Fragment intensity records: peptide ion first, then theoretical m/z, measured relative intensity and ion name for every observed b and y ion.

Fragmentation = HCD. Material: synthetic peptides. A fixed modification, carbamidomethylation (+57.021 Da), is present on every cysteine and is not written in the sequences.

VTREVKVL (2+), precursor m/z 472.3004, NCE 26
BEGIN PEAKS
#1 132.102[5] <y1>
#2 201.123[1] <b2>
#3 231.170[22] <y2>
#4 357.224[23] <b3>
#5 359.265[3] <y3>
#6 406.753[100] <b7++>
#7 422.766[2] <y7++>
#8 458.334[1] <y4>
#9 486.267[5] <b4>
#10 585.336[18] <b5>
#11 713.430[66] <b6>
#12 812.499[5] <b7>
#13 844.525[1] <y7>
END PEAKS

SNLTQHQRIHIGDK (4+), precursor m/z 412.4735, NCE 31
BEGIN PEAKS
#1 147.113[52] <y1>
#2 202.082[47] <b2>
#3 216.626[2] <y4++>
#4 228.134[3] <y6+++>
#5 262.140[14] <y2>
#6 285.156[2] <y5++>
#7 315.166[3] <b3>
#8 319.161[51] <y3>
#9 368.540[14] <y9+++>
#10 405.883[19] <b10+++>
#11 411.227[3] <y10+++>
#12 419.748[7] <y7++>
#13 432.245[31] <y4>
#14 444.909[50] <y11+++>
#15 482.604[34] <y12+++>
#16 483.778[38] <y8++>
#17 552.307[100] <y9++>
#18 569.304[13] <y5>
#19 608.321[18] <b10++>
#20 616.336[30] <y10++>
#21 666.860[68] <y11++>
#22 682.388[2] <y6>
#23 723.402[8] <y12++>
#24 966.548[3] <y8>
#25 1103.607[2] <y9>
END PEAKS

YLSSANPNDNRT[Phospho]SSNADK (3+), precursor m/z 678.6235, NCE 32
BEGIN PEAKS
#1 147.113[17] <y1>
#2 262.140[15] <y2>
#3 277.155[33] <b2>
#4 333.177[7] <y3>
#5 364.187[7] <b3>
#6 536.725[7] <y9++>
#7 621.284[15] <y6>
#8 699.786[35] <y12++>
#9 756.807[14] <y13++>
#10 792.326[16] <y14++>
#11 835.842[26] <y15++>
#12 879.358[100] <y16++>
#13 935.900[5] <y17++>
#14 1072.442[8] <y9>
#15 1187.469[5] <y10>
#16 1398.565[11] <y12>
END PEAKS

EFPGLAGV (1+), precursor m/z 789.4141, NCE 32
BEGIN PEAKS
#1 175.108[2] <y2>
#2 246.145[5] <y3>
#3 277.118[7] <b2>
#4 359.229[3] <y4>
#5 431.193[5] <b4>
#6 513.303[100] <y6>
#7 544.277[4] <b5>
#8 615.314[6] <b6>
#9 660.372[3] <y7>
END PEAKS

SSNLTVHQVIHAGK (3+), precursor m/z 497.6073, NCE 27
BEGIN PEAKS
#1 147.113[4] <y1>
#2 175.071[25] <b2>
#3 204.134[3] <y2>
#4 275.171[9] <y3>
#5 289.114[8] <b3>
#6 402.198[2] <b4>
#7 412.230[10] <y4>
#8 445.254[23] <y8++>
#9 494.788[18] <y9++>
#10 525.314[7] <y5>
#11 545.312[53] <y10++>
#12 601.854[50] <y11++>
#13 624.383[6] <y6>
#14 658.875[100] <y12++>
#15 702.391[31] <y13++>
#16 752.441[9] <y7>
#17 889.500[13] <y8>
#18 988.569[2] <y9>
END PEAKS

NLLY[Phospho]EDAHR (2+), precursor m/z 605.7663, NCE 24
BEGIN PEAKS
#1 175.119[11] <y1>
#2 228.134[50] <b2>
#3 312.178[6] <y2>
#4 341.218[28] <b3>
#5 383.215[12] <y3>
#6 435.661[3] <y6++>
#7 492.203[78] <y7++>
#8 498.242[9] <y4>
#9 548.745[33] <y8++>
#10 584.248[8] <b4>
#11 627.284[22] <y5>
#12 713.291[1] <b5>
#13 828.318[2] <b6>
#14 870.314[86] <y6>
#15 983.398[100] <y7>
#16 1036.414[6] <b8>
END PEAKS

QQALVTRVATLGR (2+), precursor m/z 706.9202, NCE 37
BEGIN PEAKS
#1 175.119[100] <y1>
#2 232.140[14] <y2>
#3 257.124[27] <b2>
#4 328.162[27] <b3>
#5 345.224[5] <y3>
#6 441.246[9] <b4>
#7 446.272[9] <y4>
#8 543.343[9] <y10++>
#9 578.862[9] <y11++>
#10 616.378[23] <y6>
#11 642.891[5] <y12++>
#12 797.463[5] <b7>
#13 967.568[5] <b9>
#14 1238.722[18] <b12>
END PEAKS

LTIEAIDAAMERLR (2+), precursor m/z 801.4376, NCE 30
BEGIN PEAKS
#1 175.119[22] <y1>
#2 215.139[13] <b2>
#3 288.203[6] <y2>
#4 423.734[100] <y7++>
#5 444.304[14] <y3>
#6 457.266[9] <b4>
#7 528.303[14] <b5>
#8 573.308[31] <y10++>
#9 637.830[7] <y11++>
#10 641.387[5] <b6>
#11 694.372[18] <y12++>
#12 704.387[6] <y5>
#13 744.896[9] <y13++>
#14 756.414[11] <b7>
#15 775.424[5] <y6>
#16 846.461[50] <y7>
#17 961.488[15] <y8>
#18 1074.572[7] <y9>
#19 1145.609[9] <y10>
#20 1274.652[5] <y11>
#21 1314.672[4] <b12>
#22 1427.756[7] <b13>
END PEAKS